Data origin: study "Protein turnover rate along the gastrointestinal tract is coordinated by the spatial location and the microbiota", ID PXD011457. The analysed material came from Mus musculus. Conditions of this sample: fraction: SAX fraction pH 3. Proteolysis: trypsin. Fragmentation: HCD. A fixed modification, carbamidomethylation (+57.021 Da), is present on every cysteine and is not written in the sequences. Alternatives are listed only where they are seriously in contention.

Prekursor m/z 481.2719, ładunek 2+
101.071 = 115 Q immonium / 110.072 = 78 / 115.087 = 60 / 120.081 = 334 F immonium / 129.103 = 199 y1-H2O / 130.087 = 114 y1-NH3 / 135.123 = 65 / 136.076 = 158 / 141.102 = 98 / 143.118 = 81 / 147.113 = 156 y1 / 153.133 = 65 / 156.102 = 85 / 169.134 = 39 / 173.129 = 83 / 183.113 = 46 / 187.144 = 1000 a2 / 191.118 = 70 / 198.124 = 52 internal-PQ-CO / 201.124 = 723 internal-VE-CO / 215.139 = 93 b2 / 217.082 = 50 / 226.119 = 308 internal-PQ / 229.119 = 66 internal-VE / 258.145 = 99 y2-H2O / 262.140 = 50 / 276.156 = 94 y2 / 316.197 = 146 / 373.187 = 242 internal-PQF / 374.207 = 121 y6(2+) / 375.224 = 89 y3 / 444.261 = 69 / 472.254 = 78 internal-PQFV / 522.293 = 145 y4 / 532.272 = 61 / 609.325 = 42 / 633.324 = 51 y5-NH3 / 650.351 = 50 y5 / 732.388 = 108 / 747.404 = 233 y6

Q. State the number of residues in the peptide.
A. 8 residues.

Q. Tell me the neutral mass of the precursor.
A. (m/z − 1.00728) × 2 = 960.529 Da.

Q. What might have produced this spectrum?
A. TLPQFVEK (0.99)